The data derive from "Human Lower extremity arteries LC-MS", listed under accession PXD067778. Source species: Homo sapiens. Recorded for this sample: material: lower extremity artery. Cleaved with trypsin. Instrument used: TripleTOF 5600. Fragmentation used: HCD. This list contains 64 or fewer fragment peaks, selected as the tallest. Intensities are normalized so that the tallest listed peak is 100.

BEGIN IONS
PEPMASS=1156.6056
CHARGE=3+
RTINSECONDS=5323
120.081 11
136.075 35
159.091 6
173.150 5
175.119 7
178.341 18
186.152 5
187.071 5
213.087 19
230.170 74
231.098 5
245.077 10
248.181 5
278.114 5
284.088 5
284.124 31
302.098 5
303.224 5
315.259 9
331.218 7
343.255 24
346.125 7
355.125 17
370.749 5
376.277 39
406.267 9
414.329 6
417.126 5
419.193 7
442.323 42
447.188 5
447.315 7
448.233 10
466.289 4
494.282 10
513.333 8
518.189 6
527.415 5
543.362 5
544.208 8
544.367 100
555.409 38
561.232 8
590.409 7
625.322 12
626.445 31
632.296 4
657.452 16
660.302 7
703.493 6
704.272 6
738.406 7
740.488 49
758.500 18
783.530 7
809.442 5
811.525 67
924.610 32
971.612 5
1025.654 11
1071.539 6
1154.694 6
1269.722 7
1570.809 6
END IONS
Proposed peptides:
1. (+229.16)-LVIANALTEDEGDYVFAPDAYNVTLPAK(+229.16)	0.90
PTMs: a TMT 6/10/11-plex tag on the N-terminus and a TMT 6/10/11-plex tag on K28
Calculated mass: 3466.8277 Da
Error: -9.4 ppm
Bonds covered: 17 of 27
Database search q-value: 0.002
From protein: Myosin-binding protein C, slow-type (MYBPC1, Q00872)
Location: 488-515
Organism: Homo sapiens
Neutral mass: 3466.795 Da
Residues the ladder does not order: E11-D13, Y14-Y21, N22-V23
Annotated peaks: {"immonium F": 120.081, "immonium Y": 136.075, "EG internal": 187.071, "PD internal": 213.087, "tag ion": 230.170, "TE internal": 231.098, "ED internal": 245.077, "YN internal": 278.114, "DEG-18 internal": 284.088, "APD internal": 284.124, "DEG internal": 302.098, "a(1)": 315.259, "b(1)": 343.255, "TED internal": 346.125, "y(5)-18^2": 370.749, "y(1)": 376.277, "a(2)": 414.329, "DEGD internal": 417.126, "b(2)": 442.323, "PDAY internal": 447.188, "y(2)": 447.315, "a(3)": 527.415, "y(3)": 544.367, "b(3)": 555.409, "PDAYN internal": 561.232, "b(4)": 626.445, "y(4)": 657.452, "PDAYNV internal": 660.302, "b(5)": 740.488, "y(5)": 758.500, "a(6)": 783.530, "y(13)-18^2": 809.442, "b(6)": 811.525, "b(7)": 924.610, "y(7)": 971.612, "b(8)": 1025.654, "b(9)": 1154.694, "b(10)": 1269.722, "b(13)": 1570.809}